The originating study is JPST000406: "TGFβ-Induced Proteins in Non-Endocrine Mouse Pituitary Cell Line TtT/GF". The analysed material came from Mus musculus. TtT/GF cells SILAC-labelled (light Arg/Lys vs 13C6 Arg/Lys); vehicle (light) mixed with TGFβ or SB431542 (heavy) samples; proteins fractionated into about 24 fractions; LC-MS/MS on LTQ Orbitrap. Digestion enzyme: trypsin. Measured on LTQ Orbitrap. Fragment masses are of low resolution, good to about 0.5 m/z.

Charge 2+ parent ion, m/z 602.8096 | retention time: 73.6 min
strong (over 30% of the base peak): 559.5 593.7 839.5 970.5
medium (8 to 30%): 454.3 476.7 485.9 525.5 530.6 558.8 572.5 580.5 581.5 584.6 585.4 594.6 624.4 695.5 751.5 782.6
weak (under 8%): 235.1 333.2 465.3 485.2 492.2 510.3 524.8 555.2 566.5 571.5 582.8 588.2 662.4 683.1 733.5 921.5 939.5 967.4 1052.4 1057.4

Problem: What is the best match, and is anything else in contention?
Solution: FSMGSAVAGMLK(+6.02)
Confidence: 99%

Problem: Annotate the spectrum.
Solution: y4 (454.3), y5 (525.5), y6 (624.4), y7 (695.5), y8 (782.6), y9 (839.5), y10 (970.5), y10++ (485.9), b2 (235.1), b5 (510.3), b8 (751.5), b10 (939.5), b11 (1052.4), b5-H2O (492.2), b7-H2O (662.4), b8-H2O (733.5), b10-H2O (921.5), precursor-H2O++ (593.7)

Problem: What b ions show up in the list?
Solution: b2, b5, b8, b10 and b11.

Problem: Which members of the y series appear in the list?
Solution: y4, y5, y6, y7, y8, y9 and y10.

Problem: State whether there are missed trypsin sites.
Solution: Missed cleavages: none.